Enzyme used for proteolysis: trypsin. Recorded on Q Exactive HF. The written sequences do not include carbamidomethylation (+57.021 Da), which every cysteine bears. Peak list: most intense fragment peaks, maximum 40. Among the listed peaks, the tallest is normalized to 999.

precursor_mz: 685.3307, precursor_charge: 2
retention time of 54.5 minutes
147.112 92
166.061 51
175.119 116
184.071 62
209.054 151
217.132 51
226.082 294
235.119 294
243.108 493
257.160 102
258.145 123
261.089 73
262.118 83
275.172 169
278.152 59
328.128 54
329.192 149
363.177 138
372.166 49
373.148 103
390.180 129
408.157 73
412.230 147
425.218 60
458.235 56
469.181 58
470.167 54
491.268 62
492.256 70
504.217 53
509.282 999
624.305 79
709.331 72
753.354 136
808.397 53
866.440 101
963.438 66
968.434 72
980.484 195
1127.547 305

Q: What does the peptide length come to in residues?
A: Residue count: 11.

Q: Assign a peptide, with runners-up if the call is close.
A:
* NQFNLEDPHQK (prob. 0.99)

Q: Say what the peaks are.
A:
- 509.282: y4
- 243.108: b2
- 1127.547: y9
- 226.082: b2-NH3
- 235.119: internal-PH
- 980.484: y8
- 275.172: y2
- 412.230: y3
- 363.177: internal-PHQ
- 753.354: y6
- 390.180: b3
- 258.145: y2-NH3
- 373.148: b3-NH3
- 257.160: y2-H2O
- 866.440: y7
- 147.112: y1
- 262.118: internal-FN
- 624.305: y5
- 492.256: y4-NH3
- 963.438: y8-NH3
- 504.217: b4
- 372.166: b3-H2O

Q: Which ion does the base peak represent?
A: The ion observed at m/z 509.282 is y4. It represents the last 4 residues (PHQK), charge 1+.

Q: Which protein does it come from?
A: cGMP-specific 3',5'-cyclic phosphodiesterase (PDE5A, O76074), residues 742 to 752.